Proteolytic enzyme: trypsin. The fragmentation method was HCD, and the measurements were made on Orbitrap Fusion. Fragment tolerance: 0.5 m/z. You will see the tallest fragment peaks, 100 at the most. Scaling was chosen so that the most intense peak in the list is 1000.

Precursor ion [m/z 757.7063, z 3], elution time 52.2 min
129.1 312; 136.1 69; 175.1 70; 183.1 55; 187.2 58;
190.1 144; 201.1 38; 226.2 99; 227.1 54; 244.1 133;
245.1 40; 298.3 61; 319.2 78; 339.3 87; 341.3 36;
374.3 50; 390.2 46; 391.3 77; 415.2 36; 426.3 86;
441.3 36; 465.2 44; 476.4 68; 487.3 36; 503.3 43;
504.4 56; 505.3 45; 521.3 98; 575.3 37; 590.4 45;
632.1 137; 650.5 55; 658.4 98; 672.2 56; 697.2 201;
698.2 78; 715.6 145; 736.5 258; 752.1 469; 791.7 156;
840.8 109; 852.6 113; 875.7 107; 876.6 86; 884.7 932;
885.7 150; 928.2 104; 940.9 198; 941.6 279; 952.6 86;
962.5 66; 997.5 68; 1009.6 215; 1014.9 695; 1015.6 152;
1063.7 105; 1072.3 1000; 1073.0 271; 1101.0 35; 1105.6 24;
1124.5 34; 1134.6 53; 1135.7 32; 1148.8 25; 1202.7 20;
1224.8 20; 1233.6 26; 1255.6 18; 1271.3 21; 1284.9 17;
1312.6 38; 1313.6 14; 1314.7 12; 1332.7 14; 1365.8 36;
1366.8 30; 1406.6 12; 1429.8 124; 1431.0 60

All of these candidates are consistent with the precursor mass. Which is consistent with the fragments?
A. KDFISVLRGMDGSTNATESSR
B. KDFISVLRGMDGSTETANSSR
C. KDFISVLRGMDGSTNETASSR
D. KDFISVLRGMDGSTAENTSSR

Answer: C, KDFISVLRGMDGSTNETASSR. Counting the matched b and y ions gives 20 for A, 19 for B, 22 for C and 19 for D.

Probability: 99%
Fragment annotation: 226.2 [b2-H2O], 244.1 [b2], 374.3 [b3-NH3], 391.3 [b3], 487.3 [b4-NH3], 504.4 [b4], 521.3 [y5], 632.1 [b11²⁺], 650.5 [y6], 752.1 [p-H2O³⁺], 791.7 [y15²⁺], 840.8 [y16²⁺], 875.7 [b16²⁺ or y17-H2O²⁺], 884.7 [y17²⁺], 940.9 [y18²⁺], 952.6 [y9], 1009.6 [y10], 1014.9 [y19²⁺], 1072.3 [y20²⁺], 1124.5 [y11], 1255.6 [y12], 1312.6 [y13], 1313.6 [y13 isotope], 1406.6 [b13]